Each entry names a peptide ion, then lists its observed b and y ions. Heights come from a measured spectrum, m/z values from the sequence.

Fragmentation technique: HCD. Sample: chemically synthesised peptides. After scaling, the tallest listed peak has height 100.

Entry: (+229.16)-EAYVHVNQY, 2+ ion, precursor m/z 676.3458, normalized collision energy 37
182.081=1 (y1+)
310.140=1 (y2+)
359.213=5 (b1+)
415.224=32 (b5++)
430.250=13 (b2+)
464.758=4 (b6++)
521.780=8 (b7++)
585.809=1 (b8++)
593.313=60 (b3+)
660.310=1 (y5+)
692.382=100 (b4+)
829.441=14 (b5+)
928.509=1 (b6+)

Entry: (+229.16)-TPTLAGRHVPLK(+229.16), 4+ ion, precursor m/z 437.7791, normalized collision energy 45
293.710=4 (y3++)
331.218=100 (b1+)
376.276=100 (y1+)
388.235=1 (b9+++)
463.785=50 (b7++)
489.360=67 (y2+)
529.318=37 (b3+)
532.314=9 (b8++)
553.853=8 (y8++)
586.413=43 (y3+)
610.395=3 (y9++)
642.402=17 (b4+)
685.481=4 (y4+)
713.440=11 (b5+)
770.461=9 (b6+)
926.562=5 (b7+)

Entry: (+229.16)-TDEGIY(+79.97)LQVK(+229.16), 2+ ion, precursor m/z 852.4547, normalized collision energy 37
331.218=25 (b1+)
376.276=91 (y1+)
446.245=100 (b2+)
475.344=37 (y2+)
575.287=36 (b3+)
603.403=28 (y3+)
632.309=31 (b4+)
716.487=17 (y4+)
745.393=38 (b5+)
959.516=10 (y5+)
988.423=22 (b6+)
1072.600=3 (y6+)
1101.507=13 (b7+)
1129.622=12 (y7+)
1229.565=15 (b8+)
1258.665=5 (y8+)
1328.634=8 (b9+)
1373.692=4 (y9+)